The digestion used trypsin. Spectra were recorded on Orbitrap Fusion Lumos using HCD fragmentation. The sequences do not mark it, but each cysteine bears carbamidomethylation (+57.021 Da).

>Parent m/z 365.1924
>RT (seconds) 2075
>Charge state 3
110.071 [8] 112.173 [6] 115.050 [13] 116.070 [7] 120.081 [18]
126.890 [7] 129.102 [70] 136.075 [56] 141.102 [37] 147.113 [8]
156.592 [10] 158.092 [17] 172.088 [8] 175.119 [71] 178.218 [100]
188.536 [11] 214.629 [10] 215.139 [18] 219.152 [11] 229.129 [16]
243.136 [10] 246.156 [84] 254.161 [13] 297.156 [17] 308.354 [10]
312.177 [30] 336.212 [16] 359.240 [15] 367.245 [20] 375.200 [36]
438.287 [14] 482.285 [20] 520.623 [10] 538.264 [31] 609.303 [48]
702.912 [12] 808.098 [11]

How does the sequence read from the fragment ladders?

The precursor ion (m/z 365.1924, charge 3+) has a neutral mass of 1092.555 Da.

Reading the y ions from the C-terminus, with water plus a proton (19.018) as the start:
y1 175.119: +156.101 = R
y2 246.156: +71.037 = A
y3 375.200: +129.044 = E
y4 538.264: +163.064 = Y
y5 609.303: +71.039 = A
Beyond the last y ion, up to the whole peptide (MH+): 484.26 = a stretch that the mass alone does not identify

The steps fix [gap 484.26]AYEAR, where a mass stands for residues that they leave open.

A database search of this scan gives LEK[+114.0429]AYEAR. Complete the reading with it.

- LEK[+114.0429]: calculated 484.265, observed 484.26
The whole peptide comes to 1092.556 Da, against 1092.555 measured.

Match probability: 99%
Labelled peaks: 246.156: y2, 175.119: y1, 136.075: imm Y, 609.303: y5, 375.200: y3, 538.264: y4, 215.139: a2, 158.092: y1-NH3, 229.129: y2-NH3, 243.136: b2